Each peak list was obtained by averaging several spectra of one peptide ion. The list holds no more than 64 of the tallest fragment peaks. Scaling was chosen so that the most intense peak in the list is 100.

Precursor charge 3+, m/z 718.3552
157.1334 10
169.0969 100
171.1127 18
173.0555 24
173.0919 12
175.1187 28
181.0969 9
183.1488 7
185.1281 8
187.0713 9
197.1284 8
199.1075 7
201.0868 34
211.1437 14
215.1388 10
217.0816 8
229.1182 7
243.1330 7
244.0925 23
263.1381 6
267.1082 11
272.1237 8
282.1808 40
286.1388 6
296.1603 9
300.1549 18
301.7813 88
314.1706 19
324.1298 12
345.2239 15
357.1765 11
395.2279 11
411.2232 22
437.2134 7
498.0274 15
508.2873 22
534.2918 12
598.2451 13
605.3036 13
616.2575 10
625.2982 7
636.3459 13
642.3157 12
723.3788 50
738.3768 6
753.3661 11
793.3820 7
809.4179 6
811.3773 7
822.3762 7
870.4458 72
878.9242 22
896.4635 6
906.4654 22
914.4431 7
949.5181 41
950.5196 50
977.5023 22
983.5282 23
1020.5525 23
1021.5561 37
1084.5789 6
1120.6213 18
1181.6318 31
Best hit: DGATDGVQIDPTLFSQYGIR
How sure: 99%
Lower-ranked matches: none in contention
PTMs: none | Explained intensity: 29% | Cleavages seen: 12 of 19 | Protein: Periplasmic protein TrbC (trbC, P18473) | Residues: 142-161 | Order not fixed by the main ion series: D1-G2, T4-V7, Q8-D10, G18-I19
Ion assignments: 870.4458 -> y7, 723.3788 -> y6, 1181.6318 -> y10, 175.1187 -> y1, 173.0555 -> b2, 244.0925 -> b3, 983.5282 -> y8, 508.2873 -> y4, 345.2239 -> y3, 636.3459 -> y5, 598.2451 -> b7-H2O, 357.1765 -> QID internal, 616.2575 -> b7, 272.1237 -> DGV internal, 1084.5789 -> y9

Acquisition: Derived from Escherichia coli. Ions fragmented via HCD.